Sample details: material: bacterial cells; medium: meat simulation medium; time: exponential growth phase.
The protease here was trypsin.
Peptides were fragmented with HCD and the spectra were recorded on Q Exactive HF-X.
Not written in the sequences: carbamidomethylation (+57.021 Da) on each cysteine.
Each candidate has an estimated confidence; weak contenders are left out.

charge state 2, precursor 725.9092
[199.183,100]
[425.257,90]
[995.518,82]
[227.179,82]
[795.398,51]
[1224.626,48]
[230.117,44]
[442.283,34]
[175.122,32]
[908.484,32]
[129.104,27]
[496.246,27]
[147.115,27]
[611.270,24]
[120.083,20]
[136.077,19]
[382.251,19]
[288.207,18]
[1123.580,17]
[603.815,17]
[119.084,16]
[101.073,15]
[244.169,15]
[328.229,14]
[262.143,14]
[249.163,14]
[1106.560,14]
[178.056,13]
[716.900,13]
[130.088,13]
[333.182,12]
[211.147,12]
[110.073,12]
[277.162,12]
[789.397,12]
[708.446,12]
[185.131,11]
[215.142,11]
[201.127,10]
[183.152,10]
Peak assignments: 147.115 y1 +K, 262.143 y2 +D, 333.182 y3 +A, 496.246 y4 +Y, 611.270 y5 +D, 795.398 y7 +AL, 908.484 y8 +L, 995.518 y9 +S, 1123.580 y10 +Q, 1224.626 y11 +T, 227.179 b2 +LL, 328.229 b3 +T, 129.104 y1-H2O, 130.088 y1-NH3, 1106.560 y10-NH3, 603.815 y11-H2O++, 199.183 a2, 716.900 parent-H2O++, 185.131 internal LA, 201.127 internal SL, 215.142 internal LT, 230.117 internal TQ, 101.073 imm(Q), 136.077 imm(Y)
Leading candidate: LLTQSLALDYADK, 90%
Modified residues: none
Theoretical neutral mass: 1449.7715 Da
Precursor error: +22.3 ppm
Matched intensity: 68%
Bonds covered: 10 of 12
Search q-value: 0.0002
Order not shown by the fragments: A7-L8